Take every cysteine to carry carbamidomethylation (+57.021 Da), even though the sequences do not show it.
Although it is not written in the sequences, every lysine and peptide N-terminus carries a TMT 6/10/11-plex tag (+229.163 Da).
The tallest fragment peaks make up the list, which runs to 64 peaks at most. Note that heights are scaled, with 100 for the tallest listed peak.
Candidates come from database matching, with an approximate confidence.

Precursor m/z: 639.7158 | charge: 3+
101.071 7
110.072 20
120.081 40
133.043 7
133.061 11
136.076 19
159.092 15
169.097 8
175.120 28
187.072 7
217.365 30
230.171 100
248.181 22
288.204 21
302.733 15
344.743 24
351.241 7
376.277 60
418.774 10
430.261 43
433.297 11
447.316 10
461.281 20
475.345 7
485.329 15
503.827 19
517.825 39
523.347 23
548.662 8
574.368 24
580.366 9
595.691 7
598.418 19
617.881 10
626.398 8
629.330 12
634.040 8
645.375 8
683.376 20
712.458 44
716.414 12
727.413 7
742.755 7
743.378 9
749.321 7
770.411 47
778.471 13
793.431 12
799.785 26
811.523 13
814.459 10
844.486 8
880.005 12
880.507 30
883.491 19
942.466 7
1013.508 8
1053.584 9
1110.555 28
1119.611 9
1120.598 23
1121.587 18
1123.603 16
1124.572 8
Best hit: KNYGLLSCFK, firm, 99%
Modifications: only the fixed ones
Calculated mass: 1916.1162 Da
Precursor error: +4.9 ppm
Cleavages seen: 8 of 9
Measured neutral mass: 1916.126 Da
Termini: one end was not made by the enzyme
Residues the ladder does not order: K1-N2
What each peak is: 120.081 imm. F | 133.043 imm. C(cam) | 136.076 imm. Y | 230.171 intact tag | 351.241 b2++ | 376.277 y1+ | 461.281 b4++ | 517.825 b5++ | 523.347 y2+ | 574.368 b6++ | 617.881 b7++ | 634.040 prec-NH3+++ | 683.376 y3+ | 770.411 y4+ | 883.491 y5+ | 1053.584 y7+

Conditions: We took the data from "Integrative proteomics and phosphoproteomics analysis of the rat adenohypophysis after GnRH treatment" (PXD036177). The biological material was derived from Rattus norvegicus. Recorded for this sample: material: adenohypophysis; multiplexed conditions: negative control and GnRH (gonadorelin) treated. Digestion was done with trypsin. Instrument: Q Exactive HF; fragmentation: HCD.